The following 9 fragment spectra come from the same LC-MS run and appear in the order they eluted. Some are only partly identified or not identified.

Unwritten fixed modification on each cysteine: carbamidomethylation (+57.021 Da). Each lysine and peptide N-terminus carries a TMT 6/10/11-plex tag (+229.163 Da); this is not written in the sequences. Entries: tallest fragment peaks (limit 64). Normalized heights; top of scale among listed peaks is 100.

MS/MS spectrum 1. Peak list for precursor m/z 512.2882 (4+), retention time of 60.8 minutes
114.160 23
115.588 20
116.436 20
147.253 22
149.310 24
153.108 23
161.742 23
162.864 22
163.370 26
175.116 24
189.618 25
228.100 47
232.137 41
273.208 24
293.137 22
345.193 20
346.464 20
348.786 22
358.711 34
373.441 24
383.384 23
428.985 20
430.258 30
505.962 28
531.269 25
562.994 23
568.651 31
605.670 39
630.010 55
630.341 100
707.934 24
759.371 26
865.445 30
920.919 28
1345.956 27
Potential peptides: unassigned

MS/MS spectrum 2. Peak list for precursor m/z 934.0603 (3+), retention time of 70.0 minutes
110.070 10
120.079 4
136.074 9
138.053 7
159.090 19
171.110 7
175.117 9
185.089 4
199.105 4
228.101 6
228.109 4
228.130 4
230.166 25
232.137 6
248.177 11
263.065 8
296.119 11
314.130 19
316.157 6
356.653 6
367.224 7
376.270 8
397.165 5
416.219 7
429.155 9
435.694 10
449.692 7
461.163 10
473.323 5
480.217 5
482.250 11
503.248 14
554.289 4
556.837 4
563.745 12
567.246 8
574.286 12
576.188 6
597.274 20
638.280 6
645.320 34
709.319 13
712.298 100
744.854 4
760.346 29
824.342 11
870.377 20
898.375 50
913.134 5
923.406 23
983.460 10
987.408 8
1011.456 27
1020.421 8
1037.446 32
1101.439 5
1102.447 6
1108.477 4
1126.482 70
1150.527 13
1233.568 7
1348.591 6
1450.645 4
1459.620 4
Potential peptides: not identified

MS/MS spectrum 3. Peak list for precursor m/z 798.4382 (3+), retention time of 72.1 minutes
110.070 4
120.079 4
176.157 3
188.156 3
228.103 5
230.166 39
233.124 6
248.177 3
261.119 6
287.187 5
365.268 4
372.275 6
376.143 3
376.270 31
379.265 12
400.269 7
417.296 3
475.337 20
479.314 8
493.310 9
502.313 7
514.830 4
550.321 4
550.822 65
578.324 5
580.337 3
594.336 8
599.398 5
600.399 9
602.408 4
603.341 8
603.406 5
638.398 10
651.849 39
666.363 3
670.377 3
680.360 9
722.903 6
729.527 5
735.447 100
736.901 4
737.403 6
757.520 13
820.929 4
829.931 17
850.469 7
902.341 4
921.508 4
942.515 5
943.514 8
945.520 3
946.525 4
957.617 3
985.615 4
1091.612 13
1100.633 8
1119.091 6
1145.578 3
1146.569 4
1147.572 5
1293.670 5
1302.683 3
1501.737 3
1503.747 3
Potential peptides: no reliable match

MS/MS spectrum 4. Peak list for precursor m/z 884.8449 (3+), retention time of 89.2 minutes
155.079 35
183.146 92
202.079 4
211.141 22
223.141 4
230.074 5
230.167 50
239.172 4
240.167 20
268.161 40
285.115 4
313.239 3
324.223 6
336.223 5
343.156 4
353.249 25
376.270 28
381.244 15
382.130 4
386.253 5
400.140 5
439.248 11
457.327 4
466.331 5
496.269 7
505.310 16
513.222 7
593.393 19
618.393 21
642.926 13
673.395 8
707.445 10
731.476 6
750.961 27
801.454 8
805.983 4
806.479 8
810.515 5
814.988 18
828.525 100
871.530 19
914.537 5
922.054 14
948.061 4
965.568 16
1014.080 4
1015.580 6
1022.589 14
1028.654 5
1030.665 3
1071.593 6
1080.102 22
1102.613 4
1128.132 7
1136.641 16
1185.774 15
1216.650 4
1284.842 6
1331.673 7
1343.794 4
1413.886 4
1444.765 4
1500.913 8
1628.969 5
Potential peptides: unidentified

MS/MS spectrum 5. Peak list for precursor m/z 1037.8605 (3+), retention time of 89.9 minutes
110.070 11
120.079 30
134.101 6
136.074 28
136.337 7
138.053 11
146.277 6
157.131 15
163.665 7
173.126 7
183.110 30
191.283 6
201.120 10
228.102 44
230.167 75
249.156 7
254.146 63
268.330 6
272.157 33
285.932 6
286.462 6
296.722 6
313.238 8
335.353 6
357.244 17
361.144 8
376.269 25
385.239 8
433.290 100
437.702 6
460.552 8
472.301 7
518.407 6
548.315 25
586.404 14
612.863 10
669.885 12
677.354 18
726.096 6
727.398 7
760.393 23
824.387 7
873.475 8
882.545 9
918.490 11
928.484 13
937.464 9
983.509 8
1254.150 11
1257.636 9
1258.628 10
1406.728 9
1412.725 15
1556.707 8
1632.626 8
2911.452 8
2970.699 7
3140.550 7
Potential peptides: no peptide assigned

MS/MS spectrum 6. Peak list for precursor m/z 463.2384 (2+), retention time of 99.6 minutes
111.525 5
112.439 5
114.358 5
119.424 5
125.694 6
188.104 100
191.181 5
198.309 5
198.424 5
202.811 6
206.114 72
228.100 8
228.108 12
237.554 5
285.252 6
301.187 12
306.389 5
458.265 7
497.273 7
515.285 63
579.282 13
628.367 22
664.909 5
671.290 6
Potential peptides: no peptide assigned

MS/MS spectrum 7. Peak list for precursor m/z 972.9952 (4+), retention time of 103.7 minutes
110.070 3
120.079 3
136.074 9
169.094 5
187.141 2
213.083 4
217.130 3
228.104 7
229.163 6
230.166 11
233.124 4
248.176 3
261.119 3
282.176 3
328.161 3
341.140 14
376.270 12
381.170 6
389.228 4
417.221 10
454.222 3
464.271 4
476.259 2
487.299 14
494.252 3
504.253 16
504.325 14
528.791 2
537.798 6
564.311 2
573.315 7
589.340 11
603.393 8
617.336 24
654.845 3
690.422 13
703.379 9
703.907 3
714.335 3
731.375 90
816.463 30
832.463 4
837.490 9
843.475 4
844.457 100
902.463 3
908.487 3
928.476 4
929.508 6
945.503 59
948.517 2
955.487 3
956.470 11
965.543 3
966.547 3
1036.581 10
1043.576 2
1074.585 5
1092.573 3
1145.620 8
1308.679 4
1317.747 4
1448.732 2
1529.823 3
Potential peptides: unassigned

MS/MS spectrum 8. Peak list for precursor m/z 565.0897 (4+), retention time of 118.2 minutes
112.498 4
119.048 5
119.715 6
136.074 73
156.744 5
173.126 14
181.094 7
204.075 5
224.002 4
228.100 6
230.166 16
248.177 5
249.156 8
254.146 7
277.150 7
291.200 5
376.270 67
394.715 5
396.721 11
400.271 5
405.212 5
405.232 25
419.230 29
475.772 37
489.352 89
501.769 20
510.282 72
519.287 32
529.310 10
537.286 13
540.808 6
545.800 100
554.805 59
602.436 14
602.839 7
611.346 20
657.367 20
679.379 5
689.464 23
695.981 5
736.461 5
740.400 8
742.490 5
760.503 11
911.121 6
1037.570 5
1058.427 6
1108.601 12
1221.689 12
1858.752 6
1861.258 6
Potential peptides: unknown

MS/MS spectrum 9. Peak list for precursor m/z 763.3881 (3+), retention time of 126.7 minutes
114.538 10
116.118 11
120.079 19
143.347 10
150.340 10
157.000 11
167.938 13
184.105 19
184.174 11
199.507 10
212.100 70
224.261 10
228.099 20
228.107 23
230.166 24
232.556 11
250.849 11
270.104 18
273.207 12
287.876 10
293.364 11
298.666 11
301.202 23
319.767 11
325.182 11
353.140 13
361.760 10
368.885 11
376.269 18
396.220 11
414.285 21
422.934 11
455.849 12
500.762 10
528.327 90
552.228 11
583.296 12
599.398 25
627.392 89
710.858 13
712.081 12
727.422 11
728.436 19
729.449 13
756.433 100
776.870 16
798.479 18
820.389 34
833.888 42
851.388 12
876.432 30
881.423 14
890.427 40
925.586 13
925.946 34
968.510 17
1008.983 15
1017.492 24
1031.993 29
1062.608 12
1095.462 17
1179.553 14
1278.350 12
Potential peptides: not identified

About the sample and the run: Organism(s): Mus musculus. Recorded for this sample: run type: fraction series; material: striatum; mixed conditions: vehicle + L-dopa and sitagliptin + L-dopa; fraction: fraction 05. Digestion was done with trypsin. Measured on Orbitrap Exploris 240 (HCD).